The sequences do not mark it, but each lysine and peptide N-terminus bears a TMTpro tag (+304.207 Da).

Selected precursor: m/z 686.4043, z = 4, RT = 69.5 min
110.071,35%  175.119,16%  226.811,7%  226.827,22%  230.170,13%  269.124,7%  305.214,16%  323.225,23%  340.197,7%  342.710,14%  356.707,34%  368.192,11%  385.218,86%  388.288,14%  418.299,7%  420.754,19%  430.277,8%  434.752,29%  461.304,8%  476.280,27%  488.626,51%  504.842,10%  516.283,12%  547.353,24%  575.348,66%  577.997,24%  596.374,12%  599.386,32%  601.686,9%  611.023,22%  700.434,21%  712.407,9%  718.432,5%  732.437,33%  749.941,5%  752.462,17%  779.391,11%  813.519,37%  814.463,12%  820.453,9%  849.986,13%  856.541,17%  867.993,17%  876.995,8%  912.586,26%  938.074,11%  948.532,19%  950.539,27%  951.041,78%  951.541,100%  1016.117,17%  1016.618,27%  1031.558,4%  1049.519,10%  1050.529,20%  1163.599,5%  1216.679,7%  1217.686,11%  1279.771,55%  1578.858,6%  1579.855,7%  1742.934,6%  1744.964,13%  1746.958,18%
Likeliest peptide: GNVHGVYKPGNVVLTPTILR
Posterior probability: 0.90
Backbone bonds with an ion: 13 of 19
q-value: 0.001
Precursor neutral mass: 2741.588 Da
Labelled peaks:
175.119  y1
599.386  y5
700.434  y6
813.519  y7
912.586  y8
1279.771  y12
856.541  y13++
938.074  y14++
1016.117  y16++
476.280  b2
575.348  b3
712.407  b4
356.707  b4++
385.218  b5++
434.752  b6++
1031.558  b7
516.283  b7++
732.437  b8++
488.626  b8+++
577.997  b11+++
611.023  b12+++
547.353  a3
269.124  int. PGN
368.192  int. PGNV
596.374  int. YK
752.462  int. GVYK
110.071  immonium H
305.214  whole tag
1016.618  y16++ isotope

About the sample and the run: Digested with trypsin. The instrument in this experiment was Orbitrap Fusion Lumos.